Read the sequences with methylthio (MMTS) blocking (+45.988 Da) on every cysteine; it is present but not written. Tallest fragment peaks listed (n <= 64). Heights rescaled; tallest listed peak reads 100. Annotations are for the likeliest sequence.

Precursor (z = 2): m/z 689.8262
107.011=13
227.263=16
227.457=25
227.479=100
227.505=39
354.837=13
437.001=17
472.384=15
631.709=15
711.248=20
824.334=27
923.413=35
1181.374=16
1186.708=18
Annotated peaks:
- 711.248: y6
- 824.334: y7
- 923.413: y8
Call: IENVVLDANCSR - 90%
Modifications: only the fixed ones
Formula: C55H95N17O20S2
Intensity explained: 22%
Bonds covered: 3 of 11
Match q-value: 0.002
Measured neutral mass: 1377.638 Da

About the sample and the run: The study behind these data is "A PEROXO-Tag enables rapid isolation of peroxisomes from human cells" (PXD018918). Organism of origin: Homo sapiens. Sample conditions: strain: HEK293T; material: whole-cell lysate; extract: none (whole-cell digest); pool: Control-PEROXO and HA-PEROXO cells combined, high pH fractionated. The digest was prepared with trypsin. Data acquired on Q Exactive HF-X.